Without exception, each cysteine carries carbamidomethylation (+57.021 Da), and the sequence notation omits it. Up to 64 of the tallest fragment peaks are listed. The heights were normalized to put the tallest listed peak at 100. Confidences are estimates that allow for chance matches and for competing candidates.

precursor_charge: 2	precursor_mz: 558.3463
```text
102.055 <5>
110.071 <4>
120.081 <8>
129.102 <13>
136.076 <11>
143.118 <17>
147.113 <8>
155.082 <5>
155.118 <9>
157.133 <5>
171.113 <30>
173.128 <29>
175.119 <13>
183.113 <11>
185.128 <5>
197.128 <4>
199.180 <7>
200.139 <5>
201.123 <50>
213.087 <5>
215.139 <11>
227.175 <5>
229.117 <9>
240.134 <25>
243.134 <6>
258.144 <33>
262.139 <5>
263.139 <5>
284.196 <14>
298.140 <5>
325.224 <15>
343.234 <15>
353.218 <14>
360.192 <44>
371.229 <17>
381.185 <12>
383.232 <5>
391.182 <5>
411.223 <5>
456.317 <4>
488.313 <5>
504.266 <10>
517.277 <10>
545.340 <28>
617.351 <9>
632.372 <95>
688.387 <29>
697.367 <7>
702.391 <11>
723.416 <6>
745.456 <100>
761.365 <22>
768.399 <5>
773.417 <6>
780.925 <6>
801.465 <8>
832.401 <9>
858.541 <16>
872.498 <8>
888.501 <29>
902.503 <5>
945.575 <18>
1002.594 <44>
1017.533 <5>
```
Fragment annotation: 175.119 (y1) | 545.340 (y5) | 632.372 (y6) | 745.456 (y7) | 858.541 (y8) | 945.575 (y9) | 1002.594 (y10) | 171.113 (b2) | 258.144 (b3) | 371.229 (b4) | 240.134 (b3-H2O) | 353.218 (b4-H2O) | 143.118 (a2) | 343.234 (a4) | 173.128 (SI-CO internal) | 183.113 (SI-H2O internal) | 199.180 (IL-CO internal) | 201.123 (SI internal) | 227.175 (IL internal)
Likeliest peptide: IGSILSGSIIR [0.90]
Mods: none | Formula: C49H90N14O15 | Theoretical neutral mass: 1114.6710 Da | Precursor mass error: +6.3 ppm | Share of listed intensity explained: 57% | Cleavages seen: 7 of 10 | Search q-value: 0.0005
Likely co-fragmented peptide: EVSIALLEDK, charge 2, m/z 558.81; its peaks: 147.113 (y1) | 229.117 (b2) | 262.139 (y2) | 391.182 (y3) | 504.266 (y4) | 617.351 (y5) | 688.387 (y6) | 801.465 (y7) | 888.501 (y8)

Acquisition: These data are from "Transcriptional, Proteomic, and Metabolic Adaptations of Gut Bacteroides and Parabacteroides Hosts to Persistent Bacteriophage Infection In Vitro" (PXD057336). Enzyme: trypsin. Fragmentation was carried out by HCD, with Orbitrap Exploris 480 as the instrument.